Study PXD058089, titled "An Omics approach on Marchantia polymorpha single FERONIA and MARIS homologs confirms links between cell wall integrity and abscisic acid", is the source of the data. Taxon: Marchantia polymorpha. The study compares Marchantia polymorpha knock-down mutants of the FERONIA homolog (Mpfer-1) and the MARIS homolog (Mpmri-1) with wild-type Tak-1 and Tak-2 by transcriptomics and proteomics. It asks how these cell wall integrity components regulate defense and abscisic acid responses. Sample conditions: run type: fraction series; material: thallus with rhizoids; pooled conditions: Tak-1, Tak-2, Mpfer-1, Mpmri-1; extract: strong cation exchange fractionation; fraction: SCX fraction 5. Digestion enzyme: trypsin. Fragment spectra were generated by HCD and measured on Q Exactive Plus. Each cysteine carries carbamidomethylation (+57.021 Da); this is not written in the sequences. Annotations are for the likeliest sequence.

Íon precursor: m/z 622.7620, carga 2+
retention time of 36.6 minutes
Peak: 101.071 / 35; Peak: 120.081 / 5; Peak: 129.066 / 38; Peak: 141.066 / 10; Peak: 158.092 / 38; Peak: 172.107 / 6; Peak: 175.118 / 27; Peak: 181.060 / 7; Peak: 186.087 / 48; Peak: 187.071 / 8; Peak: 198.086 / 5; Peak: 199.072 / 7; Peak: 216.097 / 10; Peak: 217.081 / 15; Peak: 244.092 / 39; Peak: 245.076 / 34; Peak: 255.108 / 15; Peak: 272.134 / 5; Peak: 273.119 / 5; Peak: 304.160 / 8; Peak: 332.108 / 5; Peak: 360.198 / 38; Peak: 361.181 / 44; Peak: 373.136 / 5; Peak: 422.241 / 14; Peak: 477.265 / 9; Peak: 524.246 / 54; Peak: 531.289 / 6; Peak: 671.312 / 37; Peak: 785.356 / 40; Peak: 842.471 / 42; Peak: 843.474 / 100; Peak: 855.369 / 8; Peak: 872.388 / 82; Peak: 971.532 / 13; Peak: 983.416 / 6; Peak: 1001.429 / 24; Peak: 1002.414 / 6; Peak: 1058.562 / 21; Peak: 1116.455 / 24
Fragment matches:
175.118,y1 +R
304.160,y2 +E
361.181,y3 +G
524.246,y4 +Y
671.312,y5 +F
785.356,y6 +N
872.388,y7 +S
1001.429,y8 +E
1116.455,y9 +D
129.066,b2 +GA
244.092,b3 +D
373.136,b4 +E
158.092,y1-NH3
855.369,y7-NH3
983.416,y8-H2O
101.071,a2
216.097,a3
187.071,internal-AD
199.072,internal-ES-H2O
217.081,internal-ES
245.076,internal-DE
332.108,internal-DES
120.081,imm. F
Candidate sequences:
  GADESNFYGER, 0.99
Calculated mass: 1243.5105 Da; Error: -0.9 ppm; Intensity explained: 63%; Bond coverage: 9 of 10; Protein: Subtilisin-like protease SBT2.5 (AXG93_4542s1220, A0A176W233); Residues: 599-609; Measured neutral mass: 1243.509 Da